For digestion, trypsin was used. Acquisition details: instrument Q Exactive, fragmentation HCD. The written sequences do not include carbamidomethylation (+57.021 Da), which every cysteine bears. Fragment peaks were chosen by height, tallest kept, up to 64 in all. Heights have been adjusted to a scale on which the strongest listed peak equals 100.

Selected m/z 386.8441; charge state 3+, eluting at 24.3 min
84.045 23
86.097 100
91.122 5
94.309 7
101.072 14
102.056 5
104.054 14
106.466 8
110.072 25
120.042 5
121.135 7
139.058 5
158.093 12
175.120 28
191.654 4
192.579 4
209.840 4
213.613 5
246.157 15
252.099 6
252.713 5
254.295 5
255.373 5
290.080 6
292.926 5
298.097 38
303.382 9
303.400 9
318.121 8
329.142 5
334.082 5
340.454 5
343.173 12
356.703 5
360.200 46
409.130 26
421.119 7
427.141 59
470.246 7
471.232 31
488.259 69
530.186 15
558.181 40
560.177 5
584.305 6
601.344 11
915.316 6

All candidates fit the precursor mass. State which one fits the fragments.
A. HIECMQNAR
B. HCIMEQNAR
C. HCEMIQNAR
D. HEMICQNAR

Answer: C

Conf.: almost certain
Interpreted peaks: imm(E-H2O) at 84.045 | imm(L/I) at 86.097 | imm(Q) at 101.072 | imm(E) at 102.056 | imm(M) at 104.054 | imm(H) at 110.072 | y1-NH3 at 158.093 | y1 at 175.120 | y2 at 246.157 | int(CE) at 290.080 | b2 at 298.097 | y3-NH3 at 343.173 | y3 at 360.200 | b3-H2O at 409.130 | int(CEM) at 421.119 | b3 at 427.141 | y4-H2O at 470.246 | y4-NH3 at 471.232 | y4 at 488.259 | a4 at 530.186 | b4 at 558.181 | y5 at 601.344